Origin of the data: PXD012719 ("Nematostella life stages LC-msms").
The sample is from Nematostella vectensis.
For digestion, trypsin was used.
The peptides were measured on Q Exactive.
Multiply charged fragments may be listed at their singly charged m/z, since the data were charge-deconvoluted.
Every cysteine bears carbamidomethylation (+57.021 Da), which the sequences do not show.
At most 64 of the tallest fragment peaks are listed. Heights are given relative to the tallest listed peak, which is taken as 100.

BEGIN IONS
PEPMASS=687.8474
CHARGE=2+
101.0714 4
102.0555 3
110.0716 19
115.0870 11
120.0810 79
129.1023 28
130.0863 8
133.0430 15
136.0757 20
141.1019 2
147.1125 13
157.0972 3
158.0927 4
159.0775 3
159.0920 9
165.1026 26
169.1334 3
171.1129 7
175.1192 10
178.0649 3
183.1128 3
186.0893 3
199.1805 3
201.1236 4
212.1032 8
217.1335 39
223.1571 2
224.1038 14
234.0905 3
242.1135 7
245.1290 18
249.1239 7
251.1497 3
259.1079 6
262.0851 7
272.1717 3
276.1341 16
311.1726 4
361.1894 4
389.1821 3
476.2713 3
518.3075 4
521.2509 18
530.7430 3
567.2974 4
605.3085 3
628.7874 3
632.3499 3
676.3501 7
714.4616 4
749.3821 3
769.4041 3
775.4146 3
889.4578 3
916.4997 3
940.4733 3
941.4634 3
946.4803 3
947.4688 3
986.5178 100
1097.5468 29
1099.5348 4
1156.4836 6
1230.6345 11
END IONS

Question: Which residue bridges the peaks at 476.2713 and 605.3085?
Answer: The match is glutamate (E): gap 129.0372, residue mass 129.0426.

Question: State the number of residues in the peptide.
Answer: It contains 13 residues.

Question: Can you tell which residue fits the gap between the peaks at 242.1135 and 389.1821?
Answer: The gap comes to 147.0686. The residue that fits is phenylalanine (F), residue mass 147.0684.

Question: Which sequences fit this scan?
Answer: GSPFPNVAESIEK
P(correct): 0.99

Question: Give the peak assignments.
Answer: imm(E) = 102.0555 | imm(F) = 120.0810 | y1-H2O = 129.1023 | y1-NH3 = 130.0863 | y1 = 147.1125 | internal-VA = 171.1129 | internal-SI-H2O = 183.1128 | internal-SI = 201.1236 | internal-PN = 212.1032 | internal-PF-CO = 217.1335 | b3-H2O = 224.1038 | b3 = 242.1135 | internal-PF = 245.1290 | internal-PNV = 311.1726 | a4 = 361.1894 | b4 = 389.1821 | y4 = 476.2713 | y10 2+ = 567.2974 | y5 = 605.3085 | y6 = 676.3501 | y7 = 775.4146 | y8 = 889.4578 | y9 = 986.5178 | b11 = 1099.5348 | y11 = 1230.6345